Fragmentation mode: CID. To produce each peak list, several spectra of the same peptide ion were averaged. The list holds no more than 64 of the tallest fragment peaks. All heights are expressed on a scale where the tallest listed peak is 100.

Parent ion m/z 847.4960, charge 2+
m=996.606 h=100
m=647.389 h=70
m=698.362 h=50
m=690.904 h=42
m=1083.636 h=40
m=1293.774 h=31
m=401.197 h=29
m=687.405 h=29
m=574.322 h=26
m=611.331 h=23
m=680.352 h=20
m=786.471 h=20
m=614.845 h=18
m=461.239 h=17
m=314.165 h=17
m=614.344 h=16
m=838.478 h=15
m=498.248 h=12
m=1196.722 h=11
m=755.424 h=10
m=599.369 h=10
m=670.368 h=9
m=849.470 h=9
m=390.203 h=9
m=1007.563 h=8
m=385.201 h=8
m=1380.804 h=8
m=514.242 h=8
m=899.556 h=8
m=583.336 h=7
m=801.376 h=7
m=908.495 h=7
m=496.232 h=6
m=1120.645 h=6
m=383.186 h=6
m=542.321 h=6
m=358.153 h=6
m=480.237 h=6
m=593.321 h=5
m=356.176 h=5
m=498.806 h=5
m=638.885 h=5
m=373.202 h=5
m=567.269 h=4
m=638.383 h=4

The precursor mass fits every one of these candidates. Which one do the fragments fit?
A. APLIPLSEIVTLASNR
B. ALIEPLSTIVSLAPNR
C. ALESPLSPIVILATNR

It's C: ALESPLSPIVILATNR. Matched fragment ions of the b and y series: 0 for A, 1 for B and 24 for C.

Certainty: firm
What each peak is: 314.17 = b3 | 373.20 = a4 | 383.19 = b4-H2O | 385.20 = SPLS internal | 390.20 = y3 | 401.20 = b4 | 461.24 = y4 | 480.24 = b5-H2O | 498.25 = b5 | 498.81 = y9++ | 542.32 = y10++ | 574.32 = y5 | 583.34 = a6 | 593.32 = b6-H2O | 611.33 = b6 | 638.38 = y12-H2O++ | 638.89 = y12-H2O++ isotope | 647.39 = y12++ | 670.37 = a7 | 680.35 = b7-H2O | 687.41 = y6 | 690.90 = y13++ | 698.36 = b7 | 755.42 = y14++ | 786.47 = y7 | 838.48 = precursor-H2O++ | 899.56 = y8 | 908.50 = b9 | 996.61 = y9 | 1007.56 = b10 | 1083.64 = y10 | 1120.65 = b11 | 1196.72 = y11 | 1293.77 = y12 | 1380.80 = y13